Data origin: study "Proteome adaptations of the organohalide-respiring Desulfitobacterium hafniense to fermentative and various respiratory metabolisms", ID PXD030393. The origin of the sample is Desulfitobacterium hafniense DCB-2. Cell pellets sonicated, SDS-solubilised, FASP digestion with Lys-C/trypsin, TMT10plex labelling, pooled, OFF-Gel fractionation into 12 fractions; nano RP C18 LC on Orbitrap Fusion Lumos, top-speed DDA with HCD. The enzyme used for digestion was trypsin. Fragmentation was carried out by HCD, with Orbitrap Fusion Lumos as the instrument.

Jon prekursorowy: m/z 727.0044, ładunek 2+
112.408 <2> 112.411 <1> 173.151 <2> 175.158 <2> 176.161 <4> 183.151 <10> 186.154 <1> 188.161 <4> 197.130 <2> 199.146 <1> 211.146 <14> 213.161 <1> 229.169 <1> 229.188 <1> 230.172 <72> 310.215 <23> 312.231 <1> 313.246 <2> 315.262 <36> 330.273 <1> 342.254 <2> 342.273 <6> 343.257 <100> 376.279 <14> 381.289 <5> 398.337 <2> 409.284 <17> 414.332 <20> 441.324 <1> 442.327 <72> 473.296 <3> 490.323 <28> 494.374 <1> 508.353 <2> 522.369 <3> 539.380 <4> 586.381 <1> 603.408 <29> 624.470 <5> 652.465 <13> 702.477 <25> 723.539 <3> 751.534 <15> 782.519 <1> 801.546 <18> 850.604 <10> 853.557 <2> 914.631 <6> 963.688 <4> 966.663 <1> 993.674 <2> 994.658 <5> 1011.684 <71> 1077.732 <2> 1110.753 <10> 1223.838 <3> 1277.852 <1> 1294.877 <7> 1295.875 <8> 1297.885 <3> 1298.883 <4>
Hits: {"[TMT6plex]-LVPIVVINK[TMT6plex]": "99%"}
Chemical formula: C64[13C]8H127N13[15N]2O15
Cleavages seen: 8 of 8
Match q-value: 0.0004
Source protein: Large ribosomal subunit assembly factor BipA (bipA, B8FWE0)
Residues: 122-130
Taxon: Desulfitobacterium hafniense
Fragment assignments: 183.15 [internal PI-CO] | 197.13 [internal VP] | 199.15 [internal VV] | 211.15 [internal PI] | 213.16 [internal IV] | 230.17 [cleaved tag] | 310.22 [internal VPI] | 312.23 [internal IVV] | 315.26 [a1] | 343.26 [b1] | 376.28 [y1] | 409.28 [internal VPIV] | 414.33 [a2] | 442.33 [b2] | 473.30 [y2-NH3] | 490.32 [y2] | 522.37 [internal PIVVI] | 539.38 [b3] | 586.38 [y3-NH3] | 603.41 [y3] | 624.47 [a4] | 652.47 [b4] | 702.48 [y4] | 723.54 [a5] | 751.53 [b5] | 801.55 [y5] | 850.60 [b6] | 914.63 [y6] | 963.69 [b7] | 994.66 [y7-NH3] | 1011.68 [y7] | 1077.73 [b8] | 1110.75 [y8]